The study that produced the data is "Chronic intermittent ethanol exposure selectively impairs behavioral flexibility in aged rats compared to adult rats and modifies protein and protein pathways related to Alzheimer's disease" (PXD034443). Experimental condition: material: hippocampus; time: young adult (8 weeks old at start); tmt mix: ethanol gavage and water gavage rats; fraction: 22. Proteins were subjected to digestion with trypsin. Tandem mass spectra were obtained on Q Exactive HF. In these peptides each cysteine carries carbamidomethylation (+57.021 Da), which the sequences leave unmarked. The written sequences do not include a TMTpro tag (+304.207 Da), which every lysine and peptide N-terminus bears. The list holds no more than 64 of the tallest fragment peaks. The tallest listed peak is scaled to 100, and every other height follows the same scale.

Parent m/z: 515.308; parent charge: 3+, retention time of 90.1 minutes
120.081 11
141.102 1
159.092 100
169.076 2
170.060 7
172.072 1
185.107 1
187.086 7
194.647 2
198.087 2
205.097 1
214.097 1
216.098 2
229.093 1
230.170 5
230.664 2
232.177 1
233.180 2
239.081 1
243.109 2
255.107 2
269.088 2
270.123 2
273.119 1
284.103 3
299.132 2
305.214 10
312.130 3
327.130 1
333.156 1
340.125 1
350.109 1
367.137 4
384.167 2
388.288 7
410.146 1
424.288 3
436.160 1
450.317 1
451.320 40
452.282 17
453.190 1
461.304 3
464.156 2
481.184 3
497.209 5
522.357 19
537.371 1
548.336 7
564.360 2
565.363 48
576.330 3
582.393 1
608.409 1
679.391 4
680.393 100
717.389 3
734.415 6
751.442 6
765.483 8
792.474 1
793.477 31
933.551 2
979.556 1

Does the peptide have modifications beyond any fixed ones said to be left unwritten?
Nope.

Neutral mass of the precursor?
(m/z − 1.00728) × 3 = 1542.902 Da.

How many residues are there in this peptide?
Residues: 7.

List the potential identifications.
FLDLWNK
Certainty: near certain, 99%

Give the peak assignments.
451.320 is y1, 751.442 is y3, 452.282 is b1, 565.363 is b2, 680.393 is b3, 793.477 is b4, 979.556 is b5, 548.336 is y2-NH3, 734.415 is y3-NH3, 424.288 is a1, 537.371 is a2, 765.483 is a4, 120.081 is imm(F), 159.092 is imm(W), 305.214 is tag ion